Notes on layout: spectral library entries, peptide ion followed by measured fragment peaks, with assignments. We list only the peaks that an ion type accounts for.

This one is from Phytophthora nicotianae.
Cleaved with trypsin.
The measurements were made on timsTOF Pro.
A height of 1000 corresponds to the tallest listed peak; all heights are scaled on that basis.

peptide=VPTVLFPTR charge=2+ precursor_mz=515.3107
280.165 [31] (b3-H2O)
298.181 [71] (b3)
356.194 [16] (y3-NH3)
369.253 [43] (a4)
373.222 [102] (y3)
379.234 [25] (b4-H2O)
397.245 [45] (b4)
411.260 [51] (internal PTVL)
456.773 [32] (y8-H2O 2+)
482.332 [24] (a5)
503.261 [31] (y4-NH3)
506.311 [18] (precursor-H2O 2+)
510.335 [15] (b5)
520.289 [347] (y4)
558.334 [28] (internal PTVLF)
633.373 [649] (y5)
657.405 [14] (b6)
732.442 [619] (y6)
815.486 [51] (y7-H2O)
833.491 [856] (y7)
930.541 [1000] (y8)
1029.612 [279] (precursor)
Reliability: confident